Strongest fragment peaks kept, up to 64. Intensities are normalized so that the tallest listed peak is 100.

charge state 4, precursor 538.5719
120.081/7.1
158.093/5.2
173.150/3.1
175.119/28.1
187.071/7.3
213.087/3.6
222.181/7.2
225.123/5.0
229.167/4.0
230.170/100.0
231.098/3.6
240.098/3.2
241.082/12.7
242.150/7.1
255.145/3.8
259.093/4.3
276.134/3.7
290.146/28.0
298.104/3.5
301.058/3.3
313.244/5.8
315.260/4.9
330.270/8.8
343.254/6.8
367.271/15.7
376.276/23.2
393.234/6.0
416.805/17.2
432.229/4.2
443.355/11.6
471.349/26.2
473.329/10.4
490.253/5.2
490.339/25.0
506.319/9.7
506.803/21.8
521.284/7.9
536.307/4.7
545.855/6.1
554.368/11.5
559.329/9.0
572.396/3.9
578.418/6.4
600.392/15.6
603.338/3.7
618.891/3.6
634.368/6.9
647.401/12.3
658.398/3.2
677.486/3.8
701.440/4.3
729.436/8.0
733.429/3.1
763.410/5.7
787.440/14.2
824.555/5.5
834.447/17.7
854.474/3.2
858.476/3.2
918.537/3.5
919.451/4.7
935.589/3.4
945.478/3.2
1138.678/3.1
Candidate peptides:
* K[TMT6plex]LEEEGEQFVK[TMT6plex]K[TMT6plex] (0.99)
Modifications: a TMT 6/10/11-plex tag on K1, a TMT 6/10/11-plex tag on K11 and a TMT 6/10/11-plex tag on K12 | Monoisotopic mass: 2150.2556 Da | Cleavages seen: 10 of 11 | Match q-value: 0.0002 | Protein: Sterol carrier protein 2 (Scp2, P32020) | Neutral mass: 2150.258 Da | Order not shown by the fragments: K1-L2
Peak identities:
120.081,imm. F
230.170,tag ion
330.270,a1
367.271,y2(2+)
376.276,y1
416.805,y3(2+)
443.355,a2
471.349,b2
490.339,y4(2+)
545.855,y5-NH3(2+)
554.368,y5(2+)
572.396,a3
600.392,b3
618.891,y6(2+)
647.401,y7(2+)
701.440,a4
729.436,b4
858.476,b5

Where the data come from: The sample derives from Mus musculus. Recorded for this sample: material: liver. Digested with trypsin. MS instrument: Q Exactive HF.